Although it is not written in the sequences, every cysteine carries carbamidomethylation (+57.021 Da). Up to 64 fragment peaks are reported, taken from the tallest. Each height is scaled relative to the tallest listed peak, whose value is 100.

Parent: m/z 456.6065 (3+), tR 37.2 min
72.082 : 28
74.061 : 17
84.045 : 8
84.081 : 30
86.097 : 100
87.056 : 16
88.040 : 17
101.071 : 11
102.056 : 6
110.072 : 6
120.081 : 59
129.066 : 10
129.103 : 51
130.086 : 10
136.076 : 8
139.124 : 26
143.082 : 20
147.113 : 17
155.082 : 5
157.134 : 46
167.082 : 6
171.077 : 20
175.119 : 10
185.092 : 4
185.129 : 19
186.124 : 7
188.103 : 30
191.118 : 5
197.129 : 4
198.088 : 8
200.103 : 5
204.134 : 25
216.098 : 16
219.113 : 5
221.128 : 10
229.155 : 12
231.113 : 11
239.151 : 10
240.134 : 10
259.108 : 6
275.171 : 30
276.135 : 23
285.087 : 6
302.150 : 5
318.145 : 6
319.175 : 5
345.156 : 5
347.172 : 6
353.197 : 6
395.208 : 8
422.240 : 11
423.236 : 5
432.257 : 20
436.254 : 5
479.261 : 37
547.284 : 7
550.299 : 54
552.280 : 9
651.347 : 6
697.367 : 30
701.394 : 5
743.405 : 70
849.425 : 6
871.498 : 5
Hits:
* ALLAQKPVDLGSR: near certain
Modifications: none | Molecular formula: C60H106N18O18 | Calculated mass: 1366.7932 Da | Precursor mass error: +3.2 ppm | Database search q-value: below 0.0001 | Neutral mass: 1366.798 Da
Fragment annotation: 86.097 = Imm-L/I, 743.405 = y7, 157.134 = a2, 84.081 = Imm-K-17, 72.082 = Imm-V, 432.257 = y4, 185.129 = b2, 88.040 = Imm-D, 101.071 = Imm-Q, 175.119 = y1, 84.045 = Imm-Q-17, 547.284 = y5, 319.175 = y3, 871.498 = y8, 436.254 = y8(2+), 302.150 = y3-17
Apparently also in the isolation window: NTFAGFAGK, charge 2, m/z 456.73; its peaks: 147.113 = y1, 204.134 = y2, 216.098 = b2, 275.171 = y3, 422.240 = y4, 479.261 = y5, 550.299 = y6, 697.367 = y7

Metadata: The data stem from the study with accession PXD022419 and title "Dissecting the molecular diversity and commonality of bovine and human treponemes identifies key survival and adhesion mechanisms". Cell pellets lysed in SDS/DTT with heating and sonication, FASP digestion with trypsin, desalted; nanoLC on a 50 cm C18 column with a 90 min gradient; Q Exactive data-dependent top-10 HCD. Sample details: organism: Treponema phagedenis; material: cell pellet. Protein digestion was performed with trypsin. Acquisition instrument: Q Exactive.